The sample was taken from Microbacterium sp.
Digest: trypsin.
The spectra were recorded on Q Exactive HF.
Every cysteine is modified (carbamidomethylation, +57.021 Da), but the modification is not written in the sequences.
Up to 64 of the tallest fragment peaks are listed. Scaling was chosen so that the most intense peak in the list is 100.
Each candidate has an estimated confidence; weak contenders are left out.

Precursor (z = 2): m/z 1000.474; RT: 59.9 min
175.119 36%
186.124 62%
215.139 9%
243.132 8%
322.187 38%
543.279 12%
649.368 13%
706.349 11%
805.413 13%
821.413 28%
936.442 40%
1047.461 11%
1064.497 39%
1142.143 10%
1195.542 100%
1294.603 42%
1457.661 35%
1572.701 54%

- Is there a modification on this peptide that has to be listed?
  Negative.

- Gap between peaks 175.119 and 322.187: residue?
  Gap 147.068: phenylalanine (F), residue mass 147.068.

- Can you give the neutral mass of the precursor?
  Using (m/z − 1.00728) × 2, the mass is 1998.933 Da.

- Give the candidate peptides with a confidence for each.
  LEGKDYVMQDGDVVEFR - 0.99

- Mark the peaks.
  - 175.119: y1
- 186.124: GK internal
- 215.139: a2
- 243.132: b2
- 322.187: y2
- 543.279: b5
- 649.368: y5
- 706.349: b6
- 805.413: b7
- 821.413: y7
- 936.442: b8
- 1047.461: b9-NH3
- 1064.497: b9
- 1195.542: y10
- 1294.603: y11
- 1457.661: y12
- 1572.701: y13

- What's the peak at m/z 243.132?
  For m/z 243.132, the assignment is b2: the first 2 residues (LE), charge 1+.

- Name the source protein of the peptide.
  Ribosome-binding ATPase YchF (ychF, A0A147ETC6, Microbacterium testaceum), residues 338 to 354; it is shared, with other genes numbering 1.

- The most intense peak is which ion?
  Peak m/z 1195.542 -> y10: the last 10 residues (MQDGDVVEFR), charge 1+.

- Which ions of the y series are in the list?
  y1, y2, y5, y7, y10, y11, y12 and y13.